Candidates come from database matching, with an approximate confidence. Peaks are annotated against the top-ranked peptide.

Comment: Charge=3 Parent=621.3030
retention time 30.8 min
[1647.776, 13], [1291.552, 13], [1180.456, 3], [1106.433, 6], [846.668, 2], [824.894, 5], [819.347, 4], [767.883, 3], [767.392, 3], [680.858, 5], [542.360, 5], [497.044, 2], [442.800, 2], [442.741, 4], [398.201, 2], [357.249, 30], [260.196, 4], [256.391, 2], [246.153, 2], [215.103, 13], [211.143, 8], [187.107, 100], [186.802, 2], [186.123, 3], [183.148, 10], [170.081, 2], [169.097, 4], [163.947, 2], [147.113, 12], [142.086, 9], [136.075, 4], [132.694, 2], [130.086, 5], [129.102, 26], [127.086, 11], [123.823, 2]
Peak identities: 147.11 is y1 | 260.20 is y2 | 357.25 is y3 | 542.36 is y5 | 680.86 is y12^2 | 1647.78 is y15 | 215.10 is b2 | 129.10 is y1-H2O | 130.09 is y1-NH3 | 187.11 is a2 | 183.15 is internal PL-CO | 186.12 is internal GK | 211.14 is internal PL | 398.20 is internal PDGK | 136.08 is Y immonium
Proposed sequence: DVDGDGYRETPDGKPLK
Est. probability: 0.90
Not ruled out: nothing close
PTMs: none | Monoisotopic mass: 1860.8854 Da | Mass error: +1.0 ppm | Bond coverage: 6 of 16 | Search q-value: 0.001 | From protein: Solute-binding protein family 5 domain-containing protein (HMPREF9195_01701, A0AA87NNS8) | Residues: 428-444 | Observed mass: 1860.887 Da | Residues the ladder does not order: D1-V2, D3-D5, G6-D12, G13-K14

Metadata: Sample conditions: material: cell pellet. Proteins were proteolysed with trypsin. Instrument for these spectra: Q Exactive.